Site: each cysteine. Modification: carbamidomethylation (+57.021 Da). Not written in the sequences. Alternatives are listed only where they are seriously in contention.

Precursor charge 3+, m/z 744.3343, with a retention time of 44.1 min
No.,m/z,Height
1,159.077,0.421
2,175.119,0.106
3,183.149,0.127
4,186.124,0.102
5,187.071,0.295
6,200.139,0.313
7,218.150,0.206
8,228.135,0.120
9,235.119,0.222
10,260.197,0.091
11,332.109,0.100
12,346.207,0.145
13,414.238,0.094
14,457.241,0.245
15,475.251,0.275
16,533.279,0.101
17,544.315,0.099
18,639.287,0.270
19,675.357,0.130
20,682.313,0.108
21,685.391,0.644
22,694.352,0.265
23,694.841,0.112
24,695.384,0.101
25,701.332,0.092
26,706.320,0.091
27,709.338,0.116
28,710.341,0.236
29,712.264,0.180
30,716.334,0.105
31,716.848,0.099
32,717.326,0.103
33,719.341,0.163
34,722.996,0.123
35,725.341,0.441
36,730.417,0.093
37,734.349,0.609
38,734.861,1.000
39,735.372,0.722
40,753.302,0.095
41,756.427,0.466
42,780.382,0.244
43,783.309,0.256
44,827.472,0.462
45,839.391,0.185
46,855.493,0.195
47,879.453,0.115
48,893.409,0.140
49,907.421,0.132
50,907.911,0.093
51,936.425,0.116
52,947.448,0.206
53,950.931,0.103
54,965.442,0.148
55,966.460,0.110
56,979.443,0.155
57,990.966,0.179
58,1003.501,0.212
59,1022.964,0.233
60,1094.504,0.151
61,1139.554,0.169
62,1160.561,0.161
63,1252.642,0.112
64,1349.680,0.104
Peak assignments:
m/z 260.197: y2 +LK
m/z 907.421: y14++
m/z 950.931: y15++ +S
m/z 979.443: y16++ +G
m/z 1022.964: y17++ +S
m/z 682.313: y17+++
m/z 187.071: b2 +DA
m/z 947.448: y16-CH4SO++
m/z 990.966: y17-CH4SO++
m/z 159.077: a2
m/z 722.996: parent-CH4SO+++
Candidates, best first:
1) DASGSAM[+15.9949]DRYFHNEMDKLK | about even
2) DASGSAMDRYFHNEM[+15.9949]DKLK | about even
The fragments leave the site open.

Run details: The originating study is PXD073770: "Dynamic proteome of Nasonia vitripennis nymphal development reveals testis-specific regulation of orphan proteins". The sample was sourced from Nasonia vitripennis. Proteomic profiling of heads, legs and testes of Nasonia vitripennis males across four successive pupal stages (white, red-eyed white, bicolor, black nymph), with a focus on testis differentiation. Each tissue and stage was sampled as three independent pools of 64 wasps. The sample was digested using trypsin. Acquired on Q Exactive HF.